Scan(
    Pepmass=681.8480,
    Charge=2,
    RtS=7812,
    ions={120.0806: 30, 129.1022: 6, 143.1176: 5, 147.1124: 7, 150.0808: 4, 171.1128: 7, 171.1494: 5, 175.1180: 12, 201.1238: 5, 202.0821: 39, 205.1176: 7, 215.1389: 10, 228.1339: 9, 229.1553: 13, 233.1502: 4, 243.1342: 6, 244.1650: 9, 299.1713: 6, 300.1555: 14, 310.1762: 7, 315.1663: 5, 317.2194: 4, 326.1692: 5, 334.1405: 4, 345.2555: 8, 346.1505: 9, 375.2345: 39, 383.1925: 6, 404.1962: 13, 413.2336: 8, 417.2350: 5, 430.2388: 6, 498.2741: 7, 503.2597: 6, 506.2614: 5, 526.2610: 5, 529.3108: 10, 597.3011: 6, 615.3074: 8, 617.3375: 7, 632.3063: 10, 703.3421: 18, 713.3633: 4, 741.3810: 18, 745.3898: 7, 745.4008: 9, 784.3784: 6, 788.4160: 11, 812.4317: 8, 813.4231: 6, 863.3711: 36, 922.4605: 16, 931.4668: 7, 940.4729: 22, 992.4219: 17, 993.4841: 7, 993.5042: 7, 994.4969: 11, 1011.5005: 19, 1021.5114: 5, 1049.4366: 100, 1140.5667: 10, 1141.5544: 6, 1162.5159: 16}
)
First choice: VQATGTGPIDAFVS
How sure: strong
Mods: none
Formula: C60H95N15O21
Monoisotopic mass: 1361.6827 Da
Precursor mass error: -0.9 ppm
Intensity explained: 23%
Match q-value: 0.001
From protein: 2-isopropylmalate synthase (leuA, A0A2I1HZK8)
Location: 505-518
Protein's organism: Schaalia odontolytica
Measured neutral mass: 1361.681 Da
Order not fixed by the main ion series: V1-Q2, T4-G7, P8-D10, V13-S14
Interpreted peaks: y(2) = 205.12, b(2) = 228.13, b(3) = 299.17, b(7) = 615.31, b(10) = 940.47, b(11) = 1011.50, b(4)-NH3 = 383.19, b(7)-H2O = 597.30, b(10)-H2O = 922.46, b(11)-H2O = 993.50, b(12)-H2O = 1140.57, b(12)-NH3 = 1141.55, internal-IDA = 300.16, internal-PID = 326.17, internal-DAF = 334.14, imm. F = 120.08

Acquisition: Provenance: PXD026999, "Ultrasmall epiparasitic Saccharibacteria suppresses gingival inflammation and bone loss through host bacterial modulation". The sample is from Schaalia odontolytica. The study asks how association with the ultrasmall epibiont Saccharibacteria (TM7) changes its host bacterium Schaalia odontolytica XH001 and its ability to induce periodontal inflammation. Cell wall proteomes of XH001 cultures with and without the TM7 epibiont (5 biological replicates each) were compared by nanoLC-MS/MS. Cells grown 24 h in BHI; SDS boiling, freeze-thaw and washes to purify cell walls; mutanolysin release of cell wall proteins; FASP trypsin digestion; C18 cleanup; nanoLC-MS/MS on Orbitrap Fusion. Cleavage enzyme: trypsin. Tandem mass spectra were obtained on Orbitrap Fusion.